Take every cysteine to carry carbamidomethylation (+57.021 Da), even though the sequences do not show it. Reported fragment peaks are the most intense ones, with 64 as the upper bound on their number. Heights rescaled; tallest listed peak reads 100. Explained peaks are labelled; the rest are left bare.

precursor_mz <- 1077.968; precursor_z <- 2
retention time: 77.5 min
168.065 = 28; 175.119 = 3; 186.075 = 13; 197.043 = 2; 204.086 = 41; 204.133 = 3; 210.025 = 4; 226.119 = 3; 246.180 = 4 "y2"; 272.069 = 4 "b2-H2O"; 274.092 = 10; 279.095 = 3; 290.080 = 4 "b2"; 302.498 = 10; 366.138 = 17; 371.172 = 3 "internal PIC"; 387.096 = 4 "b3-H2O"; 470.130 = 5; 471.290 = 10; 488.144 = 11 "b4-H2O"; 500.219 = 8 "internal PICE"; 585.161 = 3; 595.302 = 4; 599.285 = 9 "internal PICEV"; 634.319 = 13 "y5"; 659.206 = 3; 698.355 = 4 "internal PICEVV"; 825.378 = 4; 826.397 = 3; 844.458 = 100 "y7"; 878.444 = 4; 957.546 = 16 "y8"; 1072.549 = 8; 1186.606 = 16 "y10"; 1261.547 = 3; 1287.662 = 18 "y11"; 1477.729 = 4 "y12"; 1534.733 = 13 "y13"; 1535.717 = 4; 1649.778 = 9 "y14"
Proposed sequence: ECDTDGW[Trp->Kynurenin]TNDIPICEVVK (confidence 0.90)
PTMs: oxidation to kynurenine on W7
Formula: C89H139N23O35S2
Calculated mass: 2153.9245 Da
Bonds covered: 10 of 17
Protein: Complement factor H (CFH, P08603)
Residues: 128-145
Protein's organism: Homo sapiens
Neutral mass: 2153.921 Da

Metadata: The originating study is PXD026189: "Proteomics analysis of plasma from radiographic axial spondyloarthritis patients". Sample origin: Homo sapiens. The sample: material: depleted plasma; time: baseline; treatment: none (pre-treatment); clinical group: axial spondyloarthritis, non-responder. Proteins were digested with trypsin. Spectrometer: Q Exactive HF.